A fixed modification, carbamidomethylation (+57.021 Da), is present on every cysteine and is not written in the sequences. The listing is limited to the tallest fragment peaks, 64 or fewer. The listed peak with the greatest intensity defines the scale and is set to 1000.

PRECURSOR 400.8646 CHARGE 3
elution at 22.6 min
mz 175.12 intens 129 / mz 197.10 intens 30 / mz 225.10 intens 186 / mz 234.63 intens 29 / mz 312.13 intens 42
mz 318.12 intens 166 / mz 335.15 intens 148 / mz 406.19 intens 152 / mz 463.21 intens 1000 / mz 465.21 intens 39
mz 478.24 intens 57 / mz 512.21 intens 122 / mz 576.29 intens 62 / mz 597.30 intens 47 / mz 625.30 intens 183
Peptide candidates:
  ISHSAEIGACR | 99%
PTMs: only the fixed ones; Formula: C48H81N17O17S; Calculated monoisotopic mass: 1199.5717 Da; Error: +0.2 ppm; Intensity explained: 92%
Marked peaks:
y4	463.21
SH internal	225.10
b6	625.30
y2-NH3	318.12
y3	406.19
y2	335.15
y1	175.12
y5	576.29
b5-H2O	478.24
a6	597.30
SHS internal	312.13
SH-CO internal	197.10

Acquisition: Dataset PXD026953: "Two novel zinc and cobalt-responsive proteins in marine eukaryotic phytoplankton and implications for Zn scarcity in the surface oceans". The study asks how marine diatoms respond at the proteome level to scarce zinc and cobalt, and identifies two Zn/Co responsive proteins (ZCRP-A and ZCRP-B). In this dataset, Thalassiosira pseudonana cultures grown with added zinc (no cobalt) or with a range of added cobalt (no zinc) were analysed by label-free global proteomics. Sample details: organism: Thalassiosira pseudonana; strain: CCMP1335; material: whole cells; treatment: cobalt added (no zinc); time: log phase; medium: EDTA-buffered trace metal seawater medium. Enzymatic digestion was performed using trypsin. Instrument of acquisition: Q Exactive.